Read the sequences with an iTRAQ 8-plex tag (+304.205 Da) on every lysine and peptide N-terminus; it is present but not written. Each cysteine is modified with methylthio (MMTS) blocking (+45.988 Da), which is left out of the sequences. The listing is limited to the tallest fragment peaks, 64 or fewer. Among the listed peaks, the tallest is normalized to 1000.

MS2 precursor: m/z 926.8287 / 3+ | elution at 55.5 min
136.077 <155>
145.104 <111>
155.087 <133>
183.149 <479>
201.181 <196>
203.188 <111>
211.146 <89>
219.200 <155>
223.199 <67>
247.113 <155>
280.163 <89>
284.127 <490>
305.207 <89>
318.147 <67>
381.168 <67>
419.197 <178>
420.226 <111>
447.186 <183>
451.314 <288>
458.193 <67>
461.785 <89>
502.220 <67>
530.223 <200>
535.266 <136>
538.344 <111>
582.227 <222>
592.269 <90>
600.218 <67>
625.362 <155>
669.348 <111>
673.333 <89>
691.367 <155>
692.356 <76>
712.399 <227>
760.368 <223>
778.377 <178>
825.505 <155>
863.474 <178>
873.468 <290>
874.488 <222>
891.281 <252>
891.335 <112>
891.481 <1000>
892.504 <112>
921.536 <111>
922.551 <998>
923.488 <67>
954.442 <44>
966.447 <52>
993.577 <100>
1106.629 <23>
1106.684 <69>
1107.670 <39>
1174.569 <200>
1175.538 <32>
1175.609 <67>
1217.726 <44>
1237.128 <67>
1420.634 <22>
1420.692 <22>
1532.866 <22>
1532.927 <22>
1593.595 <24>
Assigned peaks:
mz,ion
451.31,y1+
538.34,y2+
825.51,y5+
922.55,y6+
461.79,y6++
993.58,y7+
1106.68,y8+
535.27,b2+
691.37,b4+
778.38,b5+
891.48,b6+
1174.57,b9+
712.40,y11-H2O++
673.33,b4-H2O+
760.37,b5-H2O+
873.47,b6-H2O+
1420.69,b11-H2O+
863.47,a6+
447.19,internal PGEY
136.08,immonium Y
Candidate peptides:
* DDGVSIPGEYTSFLAPISSSK, secure
Chemical formula: C110[13C]14H196N28[15N]2O41
Monoisotopic mass: 2777.4585 Da
Error: +2.1 ppm
Matched intensity: 49%
Protein: Protein arginine N-methyltransferase 5 (PRMT5, O14744)
Location: 459-479
Measured neutral mass: 2777.464 Da
Stretches of unproven order: D1-D2, G3-V4, P7-E9, Y10-F13, I17-S19

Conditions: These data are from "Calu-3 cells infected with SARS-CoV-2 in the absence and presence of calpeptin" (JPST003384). The sample material stems from Homo sapiens. Recorded for this sample: strain: Calu-3; material: cells. The digest was prepared with trypsin. Instrument of acquisition: TripleTOF 5600.